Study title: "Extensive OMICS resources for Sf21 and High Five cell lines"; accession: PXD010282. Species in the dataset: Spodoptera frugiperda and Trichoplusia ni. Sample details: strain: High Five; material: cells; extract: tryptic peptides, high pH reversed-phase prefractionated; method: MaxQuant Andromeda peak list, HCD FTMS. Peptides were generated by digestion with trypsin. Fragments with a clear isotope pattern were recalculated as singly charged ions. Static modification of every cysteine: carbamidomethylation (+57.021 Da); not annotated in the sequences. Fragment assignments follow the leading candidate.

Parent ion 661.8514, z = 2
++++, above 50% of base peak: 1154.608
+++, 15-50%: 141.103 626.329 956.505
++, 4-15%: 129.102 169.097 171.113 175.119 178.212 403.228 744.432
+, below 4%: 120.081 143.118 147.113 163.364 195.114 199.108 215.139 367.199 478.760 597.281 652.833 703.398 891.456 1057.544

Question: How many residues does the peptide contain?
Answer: It has 12 residues.

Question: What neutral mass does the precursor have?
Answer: (m/z − 1.00728) × 2 = 1321.688 Da.

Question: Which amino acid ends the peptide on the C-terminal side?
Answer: That is arginine (R).

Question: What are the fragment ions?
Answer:
y1	175.12
y3	403.23
y6	744.43
y8	956.51
y8(2+)	478.76
y9	1057.54
y10	1154.61
y11(2+)	626.33
b2	169.10
b4	367.20
a2	141.10
p-H2O(2+)	652.83
int(PT-CO)	171.11
int(PP)	195.11
int(PT)	199.11

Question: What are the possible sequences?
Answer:
#1 APPTPDLLDVER, probability 99%